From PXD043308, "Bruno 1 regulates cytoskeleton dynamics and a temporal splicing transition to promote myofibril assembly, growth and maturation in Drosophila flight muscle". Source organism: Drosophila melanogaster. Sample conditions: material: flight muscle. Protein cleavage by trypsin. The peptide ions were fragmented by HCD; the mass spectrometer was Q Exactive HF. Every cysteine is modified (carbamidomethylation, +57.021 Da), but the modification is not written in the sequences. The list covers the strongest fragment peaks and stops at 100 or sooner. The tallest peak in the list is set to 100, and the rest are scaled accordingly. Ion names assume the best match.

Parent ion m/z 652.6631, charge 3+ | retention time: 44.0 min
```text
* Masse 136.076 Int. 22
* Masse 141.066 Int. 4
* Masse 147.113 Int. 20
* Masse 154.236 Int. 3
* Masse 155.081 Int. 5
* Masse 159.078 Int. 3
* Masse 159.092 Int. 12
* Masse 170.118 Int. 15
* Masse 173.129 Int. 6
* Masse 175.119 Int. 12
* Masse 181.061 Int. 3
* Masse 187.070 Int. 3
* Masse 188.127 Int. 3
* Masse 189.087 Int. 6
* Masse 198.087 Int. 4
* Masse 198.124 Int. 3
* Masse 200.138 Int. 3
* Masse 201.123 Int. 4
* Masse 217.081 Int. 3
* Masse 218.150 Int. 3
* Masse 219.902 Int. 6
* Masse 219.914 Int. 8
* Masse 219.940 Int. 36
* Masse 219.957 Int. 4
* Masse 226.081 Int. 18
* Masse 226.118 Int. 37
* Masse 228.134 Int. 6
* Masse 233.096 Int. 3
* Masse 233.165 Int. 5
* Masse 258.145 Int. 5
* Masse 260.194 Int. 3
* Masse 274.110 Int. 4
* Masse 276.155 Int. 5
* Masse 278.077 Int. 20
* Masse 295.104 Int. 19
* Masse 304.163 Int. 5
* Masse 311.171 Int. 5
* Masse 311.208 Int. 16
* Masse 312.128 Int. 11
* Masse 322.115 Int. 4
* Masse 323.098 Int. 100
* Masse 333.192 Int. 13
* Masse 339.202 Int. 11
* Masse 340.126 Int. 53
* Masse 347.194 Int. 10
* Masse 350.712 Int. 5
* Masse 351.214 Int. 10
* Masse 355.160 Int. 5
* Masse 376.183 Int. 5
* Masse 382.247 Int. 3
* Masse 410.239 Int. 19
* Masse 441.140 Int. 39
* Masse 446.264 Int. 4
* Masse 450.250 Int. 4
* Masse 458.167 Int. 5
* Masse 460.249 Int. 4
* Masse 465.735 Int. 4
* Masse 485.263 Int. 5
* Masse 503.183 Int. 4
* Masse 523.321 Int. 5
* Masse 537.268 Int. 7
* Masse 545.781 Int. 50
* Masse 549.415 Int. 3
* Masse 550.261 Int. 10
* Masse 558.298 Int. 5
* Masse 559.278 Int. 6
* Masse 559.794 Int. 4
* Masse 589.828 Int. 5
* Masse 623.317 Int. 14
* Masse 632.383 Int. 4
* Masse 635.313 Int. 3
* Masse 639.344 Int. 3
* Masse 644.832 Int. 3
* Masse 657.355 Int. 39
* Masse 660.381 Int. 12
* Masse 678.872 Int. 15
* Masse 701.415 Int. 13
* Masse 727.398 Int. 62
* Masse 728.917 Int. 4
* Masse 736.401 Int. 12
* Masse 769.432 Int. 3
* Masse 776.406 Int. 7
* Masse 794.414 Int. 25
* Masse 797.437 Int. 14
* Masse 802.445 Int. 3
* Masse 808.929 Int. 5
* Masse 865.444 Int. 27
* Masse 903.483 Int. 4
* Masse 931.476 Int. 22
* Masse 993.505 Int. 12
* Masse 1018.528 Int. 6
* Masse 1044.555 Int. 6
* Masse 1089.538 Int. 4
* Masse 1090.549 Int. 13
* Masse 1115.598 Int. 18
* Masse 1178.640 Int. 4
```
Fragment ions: 147.113 -> y1 +K; 276.155 -> y2 +E; 347.194 -> y3 +A; 446.264 -> y4 +V; 657.355 -> y6 +PN; 794.414 -> y7 +H; 931.476 -> y8 +H; 1044.555 -> y9 +I; 1115.598 -> y10 +A; 558.298 -> y10++; 678.872 -> y13++ +GAI; 727.398 -> y14++ +P; 808.929 -> y15++ +Y; 226.081 -> b2 +D[Dehydrated]Q; 340.126 -> b3 +N; 503.183 -> b4 +Y; 258.145 -> y2-H2O; 639.344 -> y6-H2O; 776.406 -> y7-H2O; 322.115 -> b3-H2O; 323.098 -> b3-NH3; 198.087 -> a2; 312.128 -> a3; 155.081 -> internal PG; 226.118 -> internal PGA; 311.171 -> internal PNV; 339.202 -> internal PGAI; 410.239 -> internal PGAIA; 485.263 -> internal IHHP; 523.321 -> internal PGAIAI; 136.076 -> imm(Y)
ID: D[Dehydrated]QNYPGAIAIHHPNVAEK, 90%
PTMs: dehydration on D1
Elemental formula: C87H130N26O26
Calculated monoisotopic mass: 1954.9650 Da
Precursor mass error: +1.3 ppm
Intensity explained: 50%
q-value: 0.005
Source protein: Protease 1 (P15636)
Location: 343-360